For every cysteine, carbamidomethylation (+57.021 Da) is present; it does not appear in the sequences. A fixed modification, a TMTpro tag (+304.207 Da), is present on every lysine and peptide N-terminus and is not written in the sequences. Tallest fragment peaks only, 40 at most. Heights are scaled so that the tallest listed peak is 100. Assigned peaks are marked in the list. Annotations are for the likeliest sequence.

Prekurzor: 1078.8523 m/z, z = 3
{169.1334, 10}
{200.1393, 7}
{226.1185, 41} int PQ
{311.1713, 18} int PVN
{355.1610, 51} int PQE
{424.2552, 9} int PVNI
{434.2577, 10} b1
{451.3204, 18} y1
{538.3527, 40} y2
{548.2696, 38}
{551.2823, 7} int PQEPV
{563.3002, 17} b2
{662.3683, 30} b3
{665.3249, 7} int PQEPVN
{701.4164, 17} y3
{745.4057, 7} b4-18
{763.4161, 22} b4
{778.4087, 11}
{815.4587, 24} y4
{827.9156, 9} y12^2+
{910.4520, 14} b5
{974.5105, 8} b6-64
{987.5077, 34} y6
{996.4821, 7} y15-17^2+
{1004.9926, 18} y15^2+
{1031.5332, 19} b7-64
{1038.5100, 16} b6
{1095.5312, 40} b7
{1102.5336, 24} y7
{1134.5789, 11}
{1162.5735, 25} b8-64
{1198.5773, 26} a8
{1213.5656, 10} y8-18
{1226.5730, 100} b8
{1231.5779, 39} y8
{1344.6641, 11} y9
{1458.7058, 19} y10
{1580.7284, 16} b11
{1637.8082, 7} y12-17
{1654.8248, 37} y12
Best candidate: EEVTM[Oxidation]QGMPQEPVNIEDGDNYSK - firm, 99%
PTMs: oxidation on M5 | Formula: C124[13C]14H218N30[15N]4O50S2 | Intensity explained: 91% | Backbone bonds with an ion: 18 of 22 | Protein's organism: Mus musculus

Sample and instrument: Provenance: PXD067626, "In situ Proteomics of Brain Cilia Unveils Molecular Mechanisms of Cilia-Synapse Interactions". Sample organism: Mus musculus. Conditions of this sample: extract: streptavidin-enriched biotinylated proteins; fraction: fraction 3. The protease here was trypsin. Peptides were fragmented with HCD.